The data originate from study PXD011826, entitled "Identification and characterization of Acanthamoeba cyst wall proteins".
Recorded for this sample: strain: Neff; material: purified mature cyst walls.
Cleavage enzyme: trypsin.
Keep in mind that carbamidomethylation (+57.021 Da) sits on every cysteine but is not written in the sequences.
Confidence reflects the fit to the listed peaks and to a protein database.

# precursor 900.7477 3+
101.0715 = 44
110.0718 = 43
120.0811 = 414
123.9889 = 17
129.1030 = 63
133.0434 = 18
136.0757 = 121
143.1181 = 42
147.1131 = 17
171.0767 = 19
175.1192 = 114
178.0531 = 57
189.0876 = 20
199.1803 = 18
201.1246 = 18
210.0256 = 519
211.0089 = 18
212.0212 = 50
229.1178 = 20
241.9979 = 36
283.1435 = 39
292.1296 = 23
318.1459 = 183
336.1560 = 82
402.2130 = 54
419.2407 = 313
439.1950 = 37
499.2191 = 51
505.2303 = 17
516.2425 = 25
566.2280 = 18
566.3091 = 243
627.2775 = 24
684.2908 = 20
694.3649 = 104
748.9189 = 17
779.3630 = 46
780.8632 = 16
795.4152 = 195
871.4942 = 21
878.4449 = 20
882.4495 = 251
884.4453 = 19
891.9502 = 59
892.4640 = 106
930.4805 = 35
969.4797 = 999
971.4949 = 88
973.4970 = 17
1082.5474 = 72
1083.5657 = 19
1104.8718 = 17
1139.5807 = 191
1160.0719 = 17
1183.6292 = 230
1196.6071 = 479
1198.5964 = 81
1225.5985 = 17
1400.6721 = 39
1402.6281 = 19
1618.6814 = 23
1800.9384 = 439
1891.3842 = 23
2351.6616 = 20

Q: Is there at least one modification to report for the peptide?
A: No, none.

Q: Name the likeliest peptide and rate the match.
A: STFYQGIDGGNCGFGGISSTQFPFR (very high, 99%)

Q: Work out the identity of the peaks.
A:
  175.12 y1 +R
  419.24 y3 +PF
  566.31 y4 +F
  694.36 y5 +Q
  795.42 y6 +T
  882.45 y7 +S
  969.48 y8 +S
  1139.58 y10 +GI
  1196.61 y11 +G
  780.86 y14^2+ +CGF
  189.09 b2 +ST
  336.16 b3 +F
  499.22 b4 +Y
  627.28 b5 +Q
  402.21 y3-NH3
  171.08 b2-H2O
  318.15 b3-H2O
  201.12 int(IS)
  229.12 int(ID)
  292.13 int(YQ)
  439.20 int(FYQ)
  101.07 imm(Q)
  120.08 imm(F)
  133.04 imm(C(cam))
  136.08 imm(Y)

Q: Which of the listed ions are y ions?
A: y1, y3, y4, y5, y6, y7, y8, y10, y11 and y14.

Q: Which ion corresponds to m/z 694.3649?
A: The peak at m/z 694.3649 belongs to y5, i.e. the last 5 residues (QFPFR), charge 1+.

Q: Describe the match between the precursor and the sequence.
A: The calculated value is m/z 900.7431, and the resulting error is +5.1 ppm.